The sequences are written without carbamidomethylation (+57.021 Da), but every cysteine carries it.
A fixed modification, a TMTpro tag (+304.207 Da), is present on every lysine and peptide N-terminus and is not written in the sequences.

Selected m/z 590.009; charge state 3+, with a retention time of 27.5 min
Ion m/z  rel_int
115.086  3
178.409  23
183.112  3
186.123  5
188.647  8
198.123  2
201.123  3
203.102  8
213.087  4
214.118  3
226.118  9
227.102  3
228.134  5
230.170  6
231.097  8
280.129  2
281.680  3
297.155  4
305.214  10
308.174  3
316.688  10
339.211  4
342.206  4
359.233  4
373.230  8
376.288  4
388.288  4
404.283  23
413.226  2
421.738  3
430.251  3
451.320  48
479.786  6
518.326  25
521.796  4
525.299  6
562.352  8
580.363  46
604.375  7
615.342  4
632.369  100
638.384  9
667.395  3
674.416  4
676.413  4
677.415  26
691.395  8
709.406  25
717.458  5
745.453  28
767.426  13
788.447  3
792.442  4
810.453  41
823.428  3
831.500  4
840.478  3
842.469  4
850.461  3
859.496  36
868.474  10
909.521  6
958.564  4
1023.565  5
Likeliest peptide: VNNLNVTEEK [99%]
Mods: only the fixed ones | Molecular formula: C64[13C]14H132N16[15N]4O25 | Matched intensity: 70% | Protein: Superoxide dismutase [Mn], mitochondrial (SOD2, P04179) | Organism: Homo sapiens | Measured neutral mass: 1767.005 Da | Cleavage: one end was not made by the enzyme
Peak identities: 632.369 is b3, 451.320 is y1, 580.363 is y2, 810.453 is y4, 859.496 is b5, 745.453 is b4, 709.406 is y3, 518.326 is b2, 404.283 is b1, 305.214 is tag ion, 203.102 is TE-CO internal, 562.352 is y2-H2O, 231.097 is TE internal, 691.395 is y3-H2O, 604.375 is a3, 909.521 is y5, 1023.565 is y6, 186.123 is NV-CO internal, 228.134 is NL internal, 717.458 is a4, 958.564 is b6, 615.342 is b3-NH3, 831.500 is a5, 792.442 is y4-H2O, 213.087 is TE-H2O internal, 842.469 is b5-NH3, 376.288 is a1, 183.112 is VT-H2O internal, 281.680 is y2-H2O^2+, 214.118 is NV internal, 201.123 is VT internal

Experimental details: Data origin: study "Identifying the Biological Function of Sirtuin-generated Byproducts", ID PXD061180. The material is from Homo sapiens. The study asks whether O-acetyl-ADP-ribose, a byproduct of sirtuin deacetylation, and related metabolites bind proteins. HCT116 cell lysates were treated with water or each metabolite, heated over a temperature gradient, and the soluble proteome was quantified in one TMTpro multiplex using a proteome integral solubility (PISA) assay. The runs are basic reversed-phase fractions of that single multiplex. Sample details: strain: HCT116; material: cell lysate; extract: soluble fraction after 48-58 °C heat gradient; multiplexed treatments: water control, O-acetyl-ADP-ribose, ADP-ribose, nicotinamide, NAD, AMP (1 mM each). Proteins were cut into peptides with trypsin. Data were collected with HCD fragmentation on Orbitrap Fusion Lumos.